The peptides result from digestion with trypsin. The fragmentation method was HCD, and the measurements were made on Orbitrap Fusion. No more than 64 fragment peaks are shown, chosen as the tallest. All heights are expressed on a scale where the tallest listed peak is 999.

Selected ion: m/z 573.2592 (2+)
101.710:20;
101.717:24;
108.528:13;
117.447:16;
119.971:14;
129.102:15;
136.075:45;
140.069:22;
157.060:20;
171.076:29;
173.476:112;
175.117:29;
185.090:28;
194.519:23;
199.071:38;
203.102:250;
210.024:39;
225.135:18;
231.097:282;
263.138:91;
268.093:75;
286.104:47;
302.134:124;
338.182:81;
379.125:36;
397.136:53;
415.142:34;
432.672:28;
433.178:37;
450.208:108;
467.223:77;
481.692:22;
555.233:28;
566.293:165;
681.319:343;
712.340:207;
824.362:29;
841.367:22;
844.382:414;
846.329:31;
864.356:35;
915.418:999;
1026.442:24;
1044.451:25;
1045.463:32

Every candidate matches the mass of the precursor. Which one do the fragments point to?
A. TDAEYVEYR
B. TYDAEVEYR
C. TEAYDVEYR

(C)
Per candidate, the matched b and y ions number 5 for A, 5 for B and 10 for C.

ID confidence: high, 99%
Peak assignments: 136.08 [imm(Y)]; 175.12 [y1]; 203.10 [a2]; 231.10 [b2]; 302.13 [b3]; 338.18 [y2]; 467.22 [y3]; 566.29 [y4]; 681.32 [y5]; 844.38 [y6]; 915.42 [y7]; 1026.44 [y8-H2O]; 1044.45 [y8]; 1045.46 [y8 13C]